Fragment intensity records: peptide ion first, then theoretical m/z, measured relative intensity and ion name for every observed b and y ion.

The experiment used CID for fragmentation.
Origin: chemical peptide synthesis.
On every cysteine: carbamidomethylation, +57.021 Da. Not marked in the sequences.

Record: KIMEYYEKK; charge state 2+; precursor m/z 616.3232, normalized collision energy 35
[242.1863,6] b2,
[275.2078,29] y2,
[373.2268,4] b3,
[404.2504,5] y3,
[430.2134,1] y6++,
[495.7337,5] y7++,
[502.2694,10] b4,
[543.2704,5] b8++,
[552.2757,47] y8++,
[567.3137,13] y4,
[665.3327,8] b5,
[730.3770,27] y5,
[828.3961,10] b6,
[859.4196,23] y6,
[957.4387,71] b7,
[990.4601,100] y7,
[1085.5336,55] b8,
[1103.5442,62] y8

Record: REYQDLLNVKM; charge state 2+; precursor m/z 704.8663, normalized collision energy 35
[278.1533,19] y2,
[286.1510,1] b2,
[302.6780,2] y5++,
[377.2217,6] y3,
[403.1956,3] b6++,
[449.2143,2] b3,
[459.7376,11] b7++,
[491.2646,9] y4,
[516.7591,5] b8++,
[566.2933,21] b9++,
[577.2729,9] b4,
[604.3487,5] y5,
[626.8157,2] y10++,
[630.3408,3] b10++,
[692.2998,45] b5,
[717.4327,20] y6,
[805.3839,31] b6,
[832.4597,2] y7,
[918.4680,43] b7,
[1032.5109,51] b8,
[1131.5793,100] b9,
[1259.6743,2] b10

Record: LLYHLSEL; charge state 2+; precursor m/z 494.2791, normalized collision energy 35
[227.1754,32] b2,
[261.1445,20] y2,
[348.1765,6] y3,
[364.2105,1] b6++,
[381.1951,3] y6++,
[390.2387,1] b3,
[428.7318,45] b7++,
[437.7371,1] y7++,
[461.2606,7] y4,
[527.2977,10] b4,
[598.3195,6] y5,
[640.3817,15] b5,
[727.4138,36] b6,
[761.3828,94] y6,
[856.4564,100] b7,
[874.4669,9] y7

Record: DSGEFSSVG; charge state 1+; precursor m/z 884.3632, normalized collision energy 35
[496.2402,3] y5,
[536.1987,6] b5,
[623.2308,10] b6,
[682.3043,4] y7,
[710.2628,14] b7,
[809.3312,100] b8

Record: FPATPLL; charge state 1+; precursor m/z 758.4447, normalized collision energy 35
[245.1284,9] b2,
[316.1656,7] b3,
[342.2387,61] y3,
[417.2133,100] b4,
[443.2864,27] y4,
[514.2660,7] b5,
[611.3763,16] y6,
[627.3501,52] b6

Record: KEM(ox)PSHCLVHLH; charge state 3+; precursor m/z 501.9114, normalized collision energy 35
[156.0768,26] y1,
[251.6201,6] b4++,
[253.1477,2] y4++,
[258.1448,2] b2,
[269.1608,13] y2,
[295.1361,1] b5++,
[309.6897,2] y5++,
[363.6656,13] b6++,
[389.7051,25] y6++,
[405.1802,4] b3,
[406.2197,11] y3,
[443.6809,23] b7++,
[458.2345,11] y7++,
[505.2881,3] y4,
[550.2769,23] y9++,
[589.2650,5] b5,
[618.3722,61] y5,
[623.7946,14] y10++,
[674.8287,100] b11++,
[688.3159,44] y11++,
[726.3239,11] b6,
[778.4028,18] y6,
[915.4618,2] y7,
[1098.5071,3] b9,
[1099.5465,3] y9

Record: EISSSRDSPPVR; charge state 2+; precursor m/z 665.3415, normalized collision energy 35
[371.2401,2] y3,
[468.2929,16] y4,
[500.7621,2] y9++,
[544.2782,2] y10++,
[555.3250,100] y5,
[578.2856,4] b11++,
[600.8202,27] y11++,
[660.3311,4] b6,
[775.3581,84] b7,
[826.4530,2] y7,
[862.3901,9] b8,
[913.4850,1] y8,
[1155.5641,12] b11,
[1200.6332,2] y11

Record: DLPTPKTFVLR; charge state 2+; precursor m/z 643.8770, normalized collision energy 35
[229.1183,2] b2,
[387.2714,1] y3,
[427.2187,2] b4,
[430.7713,22] y7++,
[481.2951,6] y8++,
[529.8215,58] y9++,
[534.3398,3] y4,
[586.3635,100] y10++,
[635.3875,37] y5,
[763.4825,2] y6,
[860.5353,52] y7,
[961.5829,9] y8,
[1058.6357,21] y9,
[1112.6350,2] b10